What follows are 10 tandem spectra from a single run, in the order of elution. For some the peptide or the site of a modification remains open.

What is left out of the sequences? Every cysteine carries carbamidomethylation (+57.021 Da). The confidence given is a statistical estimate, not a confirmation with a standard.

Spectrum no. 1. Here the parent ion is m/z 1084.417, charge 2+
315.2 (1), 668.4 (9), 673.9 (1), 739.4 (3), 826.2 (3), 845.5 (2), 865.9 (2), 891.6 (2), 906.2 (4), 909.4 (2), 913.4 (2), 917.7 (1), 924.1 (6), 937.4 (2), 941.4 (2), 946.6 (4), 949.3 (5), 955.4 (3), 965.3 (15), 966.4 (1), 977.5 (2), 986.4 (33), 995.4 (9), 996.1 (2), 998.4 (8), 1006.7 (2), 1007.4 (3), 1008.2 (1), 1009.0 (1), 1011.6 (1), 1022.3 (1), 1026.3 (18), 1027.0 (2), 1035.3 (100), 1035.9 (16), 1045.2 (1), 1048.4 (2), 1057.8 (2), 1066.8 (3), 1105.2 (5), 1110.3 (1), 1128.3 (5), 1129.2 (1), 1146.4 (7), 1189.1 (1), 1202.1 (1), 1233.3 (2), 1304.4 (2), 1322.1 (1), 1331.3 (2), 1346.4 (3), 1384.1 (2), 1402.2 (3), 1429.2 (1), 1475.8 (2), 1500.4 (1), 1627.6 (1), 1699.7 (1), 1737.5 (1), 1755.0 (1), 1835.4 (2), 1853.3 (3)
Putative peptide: TAS[Phospho]EGS[Phospho]EAET[Phospho]PEAPKQPAK 95%
Theoretical neutral mass: 2166.8161 Da | Bonds covered: 7 of 18 | Protein's organism: Mus musculus
Assigned peaks: 668.4 -> y6+; 739.4 -> y7+; 924.1 -> b9-H3PO4+; 949.3 -> y17-H3PO4++; 965.3 -> y9+; 966.4 -> y9+ 13C; 998.4 -> y17++; 1035.3 -> parent-H3PO4++; 1048.4 -> y10-H3PO4+; 1105.2 -> b10-H3PO4+; 1128.3 -> y10-H2O+; 1129.2 -> y10-H2O+ 13C; 1146.4 -> y10+; 1202.1 -> b11-H3PO4+; 1331.3 -> b12-H3PO4+; 1346.4 -> y12+; 1402.2 -> b13-H3PO4+; 1835.4 -> b16-H2O+; 1853.3 -> b16+

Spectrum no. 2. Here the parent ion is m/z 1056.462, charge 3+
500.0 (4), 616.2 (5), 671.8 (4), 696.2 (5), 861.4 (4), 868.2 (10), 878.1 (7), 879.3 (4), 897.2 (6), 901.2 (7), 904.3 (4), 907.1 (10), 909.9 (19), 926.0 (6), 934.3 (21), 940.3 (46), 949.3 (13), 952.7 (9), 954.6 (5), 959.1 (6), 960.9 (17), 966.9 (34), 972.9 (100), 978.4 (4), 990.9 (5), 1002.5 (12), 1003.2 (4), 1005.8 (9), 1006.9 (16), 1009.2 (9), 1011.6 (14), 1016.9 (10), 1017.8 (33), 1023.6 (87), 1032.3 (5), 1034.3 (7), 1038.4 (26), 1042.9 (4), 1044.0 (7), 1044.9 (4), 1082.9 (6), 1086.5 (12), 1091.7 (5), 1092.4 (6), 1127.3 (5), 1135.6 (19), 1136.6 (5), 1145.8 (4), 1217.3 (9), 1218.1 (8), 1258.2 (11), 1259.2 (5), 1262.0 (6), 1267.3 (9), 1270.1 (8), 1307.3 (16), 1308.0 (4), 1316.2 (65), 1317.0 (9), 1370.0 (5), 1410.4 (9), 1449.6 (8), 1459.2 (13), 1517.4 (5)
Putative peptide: YSPTSPTYSPTSPKYS[Phospho]PTSPTYS[Phospho]PTSPK at M+1 35%; else YSPTSPTYSPTSPKYS[Phospho]PTSPTYSPTS[Phospho]PK at M+1 35%; else YSPTSPTYSPTSPKYS[Phospho]PTS[Phospho]PTYSPTSPK at M+1 5%; else something unlisted 25%
Same sequence; the site is what is uncertain.
Assigned peaks, assuming the first: 671.8 -> y12++; 897.2 -> b8+; 907.1 -> y24+++; 949.3 -> y16++; 952.7 -> b17-H2O++; 966.9 -> y26-H2O+++; 972.9 -> y26+++; 1006.9 -> b19-H3PO4++; 1023.6 -> parent-H3PO4+++; 1042.9 -> y19-H3PO4++; 1086.5 -> y20-H3PO4++; 1135.6 -> y20++; 1217.3 -> y21++; 1267.3 -> y23-H3PO4++ or y22++; 1307.3 -> y23-H2O++; 1316.2 -> y23++; 1410.4 -> y25++

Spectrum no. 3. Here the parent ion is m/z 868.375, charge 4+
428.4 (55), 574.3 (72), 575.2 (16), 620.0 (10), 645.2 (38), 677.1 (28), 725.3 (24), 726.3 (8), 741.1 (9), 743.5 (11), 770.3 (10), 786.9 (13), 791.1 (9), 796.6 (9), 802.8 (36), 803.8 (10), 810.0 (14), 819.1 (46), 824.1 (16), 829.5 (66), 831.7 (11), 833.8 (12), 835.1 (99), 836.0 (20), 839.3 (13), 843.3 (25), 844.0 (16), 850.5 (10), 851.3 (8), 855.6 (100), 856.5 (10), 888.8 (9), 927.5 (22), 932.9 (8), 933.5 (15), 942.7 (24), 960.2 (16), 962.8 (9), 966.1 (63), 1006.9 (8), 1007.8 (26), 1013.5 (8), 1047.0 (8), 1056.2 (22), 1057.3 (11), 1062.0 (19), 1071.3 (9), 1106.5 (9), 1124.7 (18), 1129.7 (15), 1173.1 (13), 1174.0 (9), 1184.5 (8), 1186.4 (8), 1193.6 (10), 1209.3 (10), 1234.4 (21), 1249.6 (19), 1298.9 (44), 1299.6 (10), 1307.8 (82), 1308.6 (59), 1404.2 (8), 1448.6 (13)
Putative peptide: unassigned

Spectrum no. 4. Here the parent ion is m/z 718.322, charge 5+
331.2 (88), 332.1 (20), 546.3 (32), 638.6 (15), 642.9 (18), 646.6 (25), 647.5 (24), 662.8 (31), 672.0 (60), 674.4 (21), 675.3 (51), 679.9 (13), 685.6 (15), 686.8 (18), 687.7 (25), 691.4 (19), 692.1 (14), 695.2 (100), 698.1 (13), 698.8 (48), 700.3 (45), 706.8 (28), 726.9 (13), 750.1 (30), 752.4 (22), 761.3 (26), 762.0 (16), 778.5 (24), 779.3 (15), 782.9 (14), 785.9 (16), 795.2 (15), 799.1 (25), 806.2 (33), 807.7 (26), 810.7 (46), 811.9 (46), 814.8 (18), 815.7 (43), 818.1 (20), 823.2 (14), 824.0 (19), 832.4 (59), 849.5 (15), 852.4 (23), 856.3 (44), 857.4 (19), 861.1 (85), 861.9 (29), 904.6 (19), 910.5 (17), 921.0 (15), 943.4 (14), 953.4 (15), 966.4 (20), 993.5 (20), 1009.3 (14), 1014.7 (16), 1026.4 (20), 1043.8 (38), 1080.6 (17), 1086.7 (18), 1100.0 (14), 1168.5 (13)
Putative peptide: EMPGS[Phospho]NIESS[Phospho]PEVEERPAVLSALDQSQSQPSK at M+1 25%; else EMPGSNIES[Phospho]S[Phospho]PEVEERPAVLSALDQSQSQPSK at M+1 10%; else EMPGS[Phospho]NIES[Phospho]SPEVEERPAVLSALDQSQSQPSK at M+1 10%; else something unlisted 55%
Same sequence; the site is what is uncertain.
Assigned peaks, assuming the first: 331.2 -> y3+; 546.3 -> y5+; 674.4 -> y6+; 695.2 -> y13++; 698.8 -> parent-H3PO4^5; 761.3 -> y7+; 1100.0 -> b19++

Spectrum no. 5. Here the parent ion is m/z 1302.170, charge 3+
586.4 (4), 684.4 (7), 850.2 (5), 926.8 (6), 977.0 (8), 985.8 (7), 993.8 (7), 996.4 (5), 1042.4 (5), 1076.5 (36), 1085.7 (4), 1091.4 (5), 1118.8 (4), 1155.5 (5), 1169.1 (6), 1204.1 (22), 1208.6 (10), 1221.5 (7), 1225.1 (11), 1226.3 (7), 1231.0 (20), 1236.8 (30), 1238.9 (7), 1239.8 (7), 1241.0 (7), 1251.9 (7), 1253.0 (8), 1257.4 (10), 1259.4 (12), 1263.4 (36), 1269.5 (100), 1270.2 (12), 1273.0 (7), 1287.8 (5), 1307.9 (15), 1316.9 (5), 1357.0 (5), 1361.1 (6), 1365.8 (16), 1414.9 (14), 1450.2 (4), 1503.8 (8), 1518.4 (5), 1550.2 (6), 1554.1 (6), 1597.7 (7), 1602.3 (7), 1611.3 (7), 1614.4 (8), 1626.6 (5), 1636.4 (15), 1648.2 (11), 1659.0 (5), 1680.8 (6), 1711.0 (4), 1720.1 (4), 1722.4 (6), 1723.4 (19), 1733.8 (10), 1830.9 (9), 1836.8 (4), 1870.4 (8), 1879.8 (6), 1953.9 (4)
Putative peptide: RMGS[Phospho]GDS[Phospho]SRSCETS[Phospho]SQDLSFSYYPAENLIEYK 15%; else RMGS[Phospho]GDS[Phospho]SRSCETSS[Phospho]QDLSFSYYPAENLIEYK 15%; else RMGS[Phospho]GDSSRS[Phospho]CETSS[Phospho]QDLSFSYYPAENLIEYK 15%; else RMGS[Phospho]GDSS[Phospho]RSCETSS[Phospho]QDLSFSYYPAENLIEYK 15%; else something unlisted 40%
Same sequence; the site is what is uncertain.
Assigned peaks, assuming the first: 977.0 -> b16++; 1042.4 -> b18-H3PO4++; 1076.5 -> y9+; 1091.4 -> b18++; 1169.1 -> y20-H3PO4++; 1221.5 -> y10-H2O+; 1251.9 -> b21++; 1269.5 -> parent-H3PO4+++; 1357.0 -> y23-H3PO4++; 1365.8 -> b23-H3PO4++; 1414.9 -> b23++; 1450.2 -> b25-H3PO4++; 1636.4 -> y13+; 1648.2 -> y28-H3PO4++; 1720.1 -> b14-H2O+; 1723.4 -> y14+; 1733.8 -> b29++; 1830.9 -> b31-H3PO4++; 1836.8 -> y15+; 1870.4 -> b31-H2O++

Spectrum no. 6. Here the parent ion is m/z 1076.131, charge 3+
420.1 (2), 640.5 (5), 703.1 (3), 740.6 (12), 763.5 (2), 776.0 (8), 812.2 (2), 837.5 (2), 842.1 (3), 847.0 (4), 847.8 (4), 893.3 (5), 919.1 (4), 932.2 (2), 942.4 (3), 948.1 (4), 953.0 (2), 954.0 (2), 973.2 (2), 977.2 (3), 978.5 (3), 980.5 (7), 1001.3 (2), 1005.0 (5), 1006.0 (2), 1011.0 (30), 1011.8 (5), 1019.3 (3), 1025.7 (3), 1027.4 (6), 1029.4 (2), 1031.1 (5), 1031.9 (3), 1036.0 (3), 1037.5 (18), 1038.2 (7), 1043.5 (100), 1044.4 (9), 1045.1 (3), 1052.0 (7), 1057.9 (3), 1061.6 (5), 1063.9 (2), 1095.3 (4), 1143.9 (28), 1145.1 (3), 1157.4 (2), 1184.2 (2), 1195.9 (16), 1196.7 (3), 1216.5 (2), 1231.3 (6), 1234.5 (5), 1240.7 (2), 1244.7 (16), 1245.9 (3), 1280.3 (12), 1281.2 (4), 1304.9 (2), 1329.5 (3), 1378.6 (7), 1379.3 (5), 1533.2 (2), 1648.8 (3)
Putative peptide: STDS[Phospho]PVAGS[Phospho]EDDLVAAAPLLHSPEWSEER at M+1 65%; else S[Phospho]TDSPVAGS[Phospho]EDDLVAAAPLLHSPEWSEER at M+1 20%; else ST[Phospho]DSPVAGS[Phospho]EDDLVAAAPLLHSPEWSEER at M+1 10%
Same sequence; the site is what is uncertain.
Protein's organism: Mus musculus
Assigned peaks, assuming the first: 740.6 -> y12++; 776.0 -> y13++; 847.0 -> y15++; 953.0 -> y17++; 1011.0 -> y18++; 1043.5 -> parent-H3PO4+++; 1195.9 -> b23++ or y22-H3PO4++; 1231.3 -> y23-H3PO4++; 1244.7 -> y22++; 1280.3 -> y23++; 1304.9 -> b25-H3PO4++; 1648.8 -> b17-H3PO4+

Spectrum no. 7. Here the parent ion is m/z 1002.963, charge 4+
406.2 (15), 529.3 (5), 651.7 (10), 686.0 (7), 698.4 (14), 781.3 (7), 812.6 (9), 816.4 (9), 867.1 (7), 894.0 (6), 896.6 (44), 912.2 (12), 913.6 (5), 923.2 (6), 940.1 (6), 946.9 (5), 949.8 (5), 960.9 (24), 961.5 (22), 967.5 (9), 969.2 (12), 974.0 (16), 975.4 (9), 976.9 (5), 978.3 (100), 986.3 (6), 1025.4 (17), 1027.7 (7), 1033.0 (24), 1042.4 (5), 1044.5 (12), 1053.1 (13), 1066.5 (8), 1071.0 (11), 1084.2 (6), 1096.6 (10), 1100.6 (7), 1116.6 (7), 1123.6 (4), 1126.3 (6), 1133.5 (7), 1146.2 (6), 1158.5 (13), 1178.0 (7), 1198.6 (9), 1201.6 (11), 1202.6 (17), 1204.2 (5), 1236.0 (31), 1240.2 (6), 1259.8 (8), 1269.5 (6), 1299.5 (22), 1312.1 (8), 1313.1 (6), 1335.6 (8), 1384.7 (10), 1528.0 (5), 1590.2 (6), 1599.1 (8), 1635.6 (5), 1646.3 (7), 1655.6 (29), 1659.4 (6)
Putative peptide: LQDISELLATGVGLS[Phospho]DS[Phospho]EVEPDGEHNTTELPQAVAGR at M+1 75%; else LQDIS[Phospho]ELLATGVGLSDS[Phospho]EVEPDGEHNTTELPQAVAGR at M+1 5%; else something unlisted 20%
Same sequence; the site is what is uncertain.
Protein's organism: Mus musculus
Assigned peaks, assuming the first: 406.2 -> y8++; 529.3 -> a5+; 698.4 -> y7+; 896.6 -> y17++; 960.9 -> y18++; 978.3 -> parent-H3PO4++++; 1033.0 -> y29+++; 1044.5 -> b19++; 1123.6 -> b11-H2O+; 1158.5 -> y21++; 1335.6 -> y25-H3PO4++; 1384.7 -> y25++ or b26-H3PO4++; 1590.2 -> b29-H2O++; 1599.1 -> b29++; 1655.6 -> b31-H3PO4++ or b30++

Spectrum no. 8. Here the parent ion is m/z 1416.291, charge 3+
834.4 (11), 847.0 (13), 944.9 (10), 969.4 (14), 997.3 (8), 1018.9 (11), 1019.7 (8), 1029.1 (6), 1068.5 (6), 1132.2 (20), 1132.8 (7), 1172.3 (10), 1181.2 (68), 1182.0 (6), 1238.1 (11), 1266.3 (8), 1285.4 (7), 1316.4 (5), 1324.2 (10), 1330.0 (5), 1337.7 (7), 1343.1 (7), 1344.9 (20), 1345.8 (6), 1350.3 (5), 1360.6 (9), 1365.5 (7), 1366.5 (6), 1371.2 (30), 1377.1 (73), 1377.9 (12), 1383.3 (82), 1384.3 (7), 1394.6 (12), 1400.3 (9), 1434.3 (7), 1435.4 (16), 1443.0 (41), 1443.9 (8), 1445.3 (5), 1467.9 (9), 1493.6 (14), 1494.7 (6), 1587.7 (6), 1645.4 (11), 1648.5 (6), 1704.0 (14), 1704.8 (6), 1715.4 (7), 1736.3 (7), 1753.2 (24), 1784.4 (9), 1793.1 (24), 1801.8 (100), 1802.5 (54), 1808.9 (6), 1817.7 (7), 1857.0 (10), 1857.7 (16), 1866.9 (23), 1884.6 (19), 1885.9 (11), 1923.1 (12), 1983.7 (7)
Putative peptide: SISLLEPSESESTPEAGGLPEVFS[Phospho]S[Phospho]DEEPLHPFSQLSR at M+2 35%; else SISLLEPSESESTPEAGGLPEVFS[Phospho]SDEEPLHPFSQLS[Phospho]R at M+2 30%; else SISLLEPSESESTPEAGGLPEVFS[Phospho]SDEEPLHPFS[Phospho]QLSR at M+2 20%; else something unlisted 15%
Same sequence; the site is what is uncertain.
Protein's organism: Mus musculus
Assigned peaks, assuming the first: 834.4 -> y7+; 944.9 -> y15++; 969.4 -> y16-H3PO4++; 1132.2 -> y18++ or y19-H3PO4++; 1172.3 -> b11+; 1181.2 -> y10+ or y19++; 1285.4 -> y22-H2O++; 1330.0 -> y23++; 1360.6 -> b13+; 1383.3 -> parent-H3PO4+++; 1394.6 -> y24++ or b26-H2O++; 1443.0 -> y25++; 1467.9 -> b27++; 1493.6 -> y26++; 1645.4 -> y29++; 1704.0 -> y31-H3PO4++; 1753.2 -> y31++; 1793.1 -> y32-NH3++ or y32-H2O++; 1801.8 -> y32++; 1857.0 -> y33-H2O++; 1884.6 -> b19+; 1923.1 -> y34++

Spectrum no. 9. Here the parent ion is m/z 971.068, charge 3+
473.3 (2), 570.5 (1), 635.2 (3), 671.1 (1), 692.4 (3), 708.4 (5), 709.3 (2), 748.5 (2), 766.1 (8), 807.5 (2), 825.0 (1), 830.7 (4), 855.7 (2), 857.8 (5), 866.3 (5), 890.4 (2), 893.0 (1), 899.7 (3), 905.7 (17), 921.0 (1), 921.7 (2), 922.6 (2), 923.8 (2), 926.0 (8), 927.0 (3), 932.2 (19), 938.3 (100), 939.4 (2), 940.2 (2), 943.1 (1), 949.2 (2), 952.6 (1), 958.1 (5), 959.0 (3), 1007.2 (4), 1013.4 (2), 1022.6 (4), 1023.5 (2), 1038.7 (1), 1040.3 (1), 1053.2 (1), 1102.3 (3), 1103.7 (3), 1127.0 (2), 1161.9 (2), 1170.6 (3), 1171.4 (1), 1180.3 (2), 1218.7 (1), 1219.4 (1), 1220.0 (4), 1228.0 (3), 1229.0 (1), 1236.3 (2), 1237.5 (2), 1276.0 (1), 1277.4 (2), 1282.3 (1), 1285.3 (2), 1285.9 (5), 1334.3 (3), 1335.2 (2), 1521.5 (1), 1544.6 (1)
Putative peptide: LEDDS[Phospho]EES[Phospho]DAEFDEGFKVPGFLFK at M+1 99%
Theoretical neutral mass: 2909.1609 Da | Bonds covered: 7 of 23 | Protein's organism: Mus musculus
Assigned peaks: 692.4 -> y12++; 708.4 -> y6+; 709.3 -> y6+ 13C; 766.1 -> y13++; 807.5 -> y7+; 830.7 -> y14++; 905.7 -> b15-H2O++; 938.3 -> parent-H3PO4+++; 958.1 -> y17-H3PO4++; 1007.2 -> y17++; 1022.6 -> y18-H3PO4++; 1180.3 -> b9+; 1228.0 -> y21-H3PO4++; 1285.9 -> y22-H3PO4++

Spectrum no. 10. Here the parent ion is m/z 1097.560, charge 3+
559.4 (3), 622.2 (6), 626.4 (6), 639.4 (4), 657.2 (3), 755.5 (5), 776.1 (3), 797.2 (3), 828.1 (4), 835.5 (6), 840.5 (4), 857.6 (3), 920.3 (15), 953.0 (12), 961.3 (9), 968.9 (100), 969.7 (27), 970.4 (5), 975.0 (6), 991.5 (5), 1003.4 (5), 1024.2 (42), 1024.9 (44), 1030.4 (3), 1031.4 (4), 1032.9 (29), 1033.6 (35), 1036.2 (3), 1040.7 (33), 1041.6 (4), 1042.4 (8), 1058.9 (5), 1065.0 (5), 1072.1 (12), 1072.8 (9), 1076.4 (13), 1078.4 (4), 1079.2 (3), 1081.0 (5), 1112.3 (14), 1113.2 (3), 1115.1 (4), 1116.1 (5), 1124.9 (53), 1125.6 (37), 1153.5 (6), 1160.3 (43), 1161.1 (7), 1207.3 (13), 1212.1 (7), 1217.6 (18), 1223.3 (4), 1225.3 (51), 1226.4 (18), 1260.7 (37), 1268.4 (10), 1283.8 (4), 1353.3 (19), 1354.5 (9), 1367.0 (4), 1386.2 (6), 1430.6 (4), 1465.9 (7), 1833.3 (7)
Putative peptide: TEEAILISLAALQPGLTQVGS[Phospho]RPAS[Phospho]PLSGPR at M+1 85%; else TEEAILISLAALQPGLT[Phospho]QVGSRPAS[Phospho]PLSGPR at M+1 10%
Same sequence; the site is what is uncertain.
Theoretical neutral mass: 3288.6520 Da | Bonds covered: 12 of 30 | Protein's organism: Mus musculus
Assigned peaks, assuming the first: 622.2 -> y12-H3PO4++; 657.2 -> b6+; 776.1 -> y7-NH3+; 920.3 -> y17++; 961.3 -> y9+; 968.9 -> y18++; 970.4 -> b9+; 975.0 -> b19++; 1003.4 -> b20++; 1032.9 -> y19++; 1040.7 -> y20-H3PO4++; 1076.4 -> y21-H3PO4++; 1112.3 -> b11+; 1113.2 -> b11+ 13C; 1124.9 -> y21++; 1160.3 -> y22++; 1207.3 -> b12-H2O+; 1217.6 -> y23++; 1225.3 -> b12+; 1226.4 -> b12+ 13C; 1260.7 -> y24++; 1268.4 -> y25-H3PO4++; 1283.8 -> b25-H3PO4++; 1353.3 -> b13+; 1354.5 -> b13+ 13C

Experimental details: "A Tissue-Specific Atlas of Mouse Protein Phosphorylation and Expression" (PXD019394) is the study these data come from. Sample species: Mus musculus. The sample: run type: fraction series; material: testis; extract: phosphopeptides, SCX-IMAC enrichment; fraction: 4. The digest was prepared with trypsin. Fragment spectra were generated by CID and measured on LTQ Orbitrap. Fragment tolerance: 0.5 m/z.